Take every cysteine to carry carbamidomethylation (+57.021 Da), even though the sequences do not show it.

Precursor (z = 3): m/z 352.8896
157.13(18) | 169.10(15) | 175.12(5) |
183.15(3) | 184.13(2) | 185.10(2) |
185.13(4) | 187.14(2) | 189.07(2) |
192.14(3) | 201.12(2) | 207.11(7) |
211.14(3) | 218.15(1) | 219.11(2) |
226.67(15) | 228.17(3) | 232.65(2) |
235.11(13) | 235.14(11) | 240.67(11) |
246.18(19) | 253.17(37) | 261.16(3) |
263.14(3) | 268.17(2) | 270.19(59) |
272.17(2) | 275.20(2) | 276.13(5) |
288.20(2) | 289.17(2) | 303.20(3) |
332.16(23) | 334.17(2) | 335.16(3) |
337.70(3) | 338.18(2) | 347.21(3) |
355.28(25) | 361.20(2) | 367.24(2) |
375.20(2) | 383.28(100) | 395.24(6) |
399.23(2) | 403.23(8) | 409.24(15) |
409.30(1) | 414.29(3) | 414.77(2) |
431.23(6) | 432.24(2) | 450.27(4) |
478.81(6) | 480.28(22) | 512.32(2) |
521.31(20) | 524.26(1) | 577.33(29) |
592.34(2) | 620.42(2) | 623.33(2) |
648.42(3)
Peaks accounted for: 169.10: internal PA, 183.15: internal IP-CO, 192.14: b3^2, 207.11: internal AY-CO, 211.14: internal IP, 228.17: y2-H2O, 235.11: internal AY, 235.14: internal YV-CO, 240.67: b4^2, 246.18: y2, 253.17: b2-NH3, 263.14: internal YV, 270.19: b2, 289.17: y5^2, 332.16: internal PAY, 334.17: internal AYV, 337.70: y6^2, 355.28: a3, 367.24: internal RIP, 383.28: b3, 409.24: y3, 431.23: internal PAYV, 480.28: y4, 577.33: y5, 620.42: a6, 648.42: b6
Interpretation: LRIPPAYVK - 0.99
Modifications: none | Chemical formula: C51H85N13O11 | Calculated monoisotopic mass: 1055.6492 Da | Mass error: -2.1 ppm | Matched intensity: 74% | Measured neutral mass: 1055.647 Da

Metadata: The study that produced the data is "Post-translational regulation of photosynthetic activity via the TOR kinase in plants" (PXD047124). This one is from Nicotiana benthamiana. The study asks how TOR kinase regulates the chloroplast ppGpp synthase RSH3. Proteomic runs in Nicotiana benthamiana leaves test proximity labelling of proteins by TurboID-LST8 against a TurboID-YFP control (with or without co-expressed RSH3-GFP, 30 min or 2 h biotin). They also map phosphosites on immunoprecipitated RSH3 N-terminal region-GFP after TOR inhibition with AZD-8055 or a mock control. Recorded for this sample: material: leaf; treatment: vehicle (DMSO). Digestion protease: trypsin. Mass spectrometer: Q Exactive. Fragmentation method: HCD.